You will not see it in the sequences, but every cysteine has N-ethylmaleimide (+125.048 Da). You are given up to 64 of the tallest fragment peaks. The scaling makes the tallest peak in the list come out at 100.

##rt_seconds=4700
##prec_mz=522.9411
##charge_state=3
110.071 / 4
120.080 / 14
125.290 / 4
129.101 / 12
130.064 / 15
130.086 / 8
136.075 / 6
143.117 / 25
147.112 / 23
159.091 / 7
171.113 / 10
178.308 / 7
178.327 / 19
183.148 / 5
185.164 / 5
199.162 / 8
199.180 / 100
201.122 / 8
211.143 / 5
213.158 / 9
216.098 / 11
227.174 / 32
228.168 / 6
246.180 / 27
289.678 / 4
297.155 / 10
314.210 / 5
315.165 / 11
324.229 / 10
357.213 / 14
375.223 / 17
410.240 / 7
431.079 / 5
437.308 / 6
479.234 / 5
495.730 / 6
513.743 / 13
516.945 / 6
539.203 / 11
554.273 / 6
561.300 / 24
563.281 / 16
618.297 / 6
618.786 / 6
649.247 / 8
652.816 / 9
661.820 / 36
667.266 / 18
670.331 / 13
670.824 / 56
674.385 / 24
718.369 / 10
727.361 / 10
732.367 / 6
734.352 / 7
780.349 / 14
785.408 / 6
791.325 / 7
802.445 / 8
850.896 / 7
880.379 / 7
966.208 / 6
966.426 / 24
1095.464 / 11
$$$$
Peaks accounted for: 129.101 -> y1-H2O; 130.086 -> y1-NH3; 143.117 -> VA-CO internal; 147.112 -> y1; 159.091 -> imm(W); 171.113 -> VA internal; 199.180 -> a2; 201.122 -> IS internal; 216.098 -> SQ internal; 227.174 -> b2; 228.168 -> y2-H2O; 246.180 -> y2; 297.155 -> SQV-H2O internal; 314.210 -> b3; 315.165 -> SQV internal; 357.213 -> y3-H2O; 375.223 -> y3; 513.743 -> y8++; 554.273 -> y9-H2O++; 561.300 -> y4; 563.281 -> y9++; 618.297 -> y10-H2O++; 618.786 -> y10-NH3++; 661.820 -> y11-H2O++; 670.824 -> y11++; 674.385 -> y5; 727.361 -> y12++; 785.408 -> y6-NH3; 802.445 -> y6
Plausible peptides:
#1 LISQVAEQLWEVK plus an aluminium ion in place of three protons (+23.958 Da), site not determined (prob. 90%)
Observed mass: 1565.801 Da

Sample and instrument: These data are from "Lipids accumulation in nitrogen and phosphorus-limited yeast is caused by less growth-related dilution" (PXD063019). The study covers Yarrowia lipolytica and Rhodotorula toruloides. Recorded for this sample: strain: IFO0880; material: cells; method: label-free data-dependent acquisition, Orbitrap Fusion Lumos. The digest was prepared with trypsin. Fragment ions were generated by HCD.